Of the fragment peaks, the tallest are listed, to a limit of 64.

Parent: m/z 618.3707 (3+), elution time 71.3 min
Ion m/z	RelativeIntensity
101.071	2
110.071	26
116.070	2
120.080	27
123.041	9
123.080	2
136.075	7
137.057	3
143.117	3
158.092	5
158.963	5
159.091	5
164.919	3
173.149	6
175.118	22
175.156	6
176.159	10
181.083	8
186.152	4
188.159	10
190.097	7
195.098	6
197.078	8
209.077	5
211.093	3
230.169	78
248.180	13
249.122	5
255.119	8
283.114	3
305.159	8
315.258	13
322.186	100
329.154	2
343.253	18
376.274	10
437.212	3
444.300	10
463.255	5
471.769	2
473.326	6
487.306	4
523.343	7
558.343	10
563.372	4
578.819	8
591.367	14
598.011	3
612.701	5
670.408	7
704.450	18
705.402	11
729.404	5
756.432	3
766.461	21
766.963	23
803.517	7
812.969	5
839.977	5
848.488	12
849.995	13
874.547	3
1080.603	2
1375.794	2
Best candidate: [TMT6plex]-LTFLVAQK[TMT6plex]D[Carbamidomethyl]FR (prob. 55%)
What each peak is: 322.186 -> y_2, 230.169 -> cleaved tag, 120.080 -> immonium F, 766.963 -> b_9^2+ M+1, 175.118 -> y_1, 766.461 -> b_9^2+, 704.450 -> b_4, 343.253 -> b_1, 591.367 -> b_3, 315.258 -> a_1, 705.402 -> y_9^2+, 444.300 -> b_2, 305.159 -> y_2-17, 803.517 -> b_5, 729.404 -> AQK[TMT6plex]D[Carbamidomethyl] internal, 249.122 -> TF internal, 158.092 -> y_1-17, 563.372 -> a_3, 874.547 -> b_6, 101.071 -> immonium Q

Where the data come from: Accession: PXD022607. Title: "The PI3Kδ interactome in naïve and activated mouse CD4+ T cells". Species sampled: Mus musculus. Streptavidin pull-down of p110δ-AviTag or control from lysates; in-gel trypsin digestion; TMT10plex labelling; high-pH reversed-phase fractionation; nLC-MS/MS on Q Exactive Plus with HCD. Conditions of this sample: material: CD4+ T cell blasts; extract: streptavidin affinity purification; mixed: p110δ-AviTag vs control pull-down, unstimulated vs TCR-stimulated. The proteins had been digested by trypsin. MS/MS on Q Exactive Plus, fragmentation by HCD.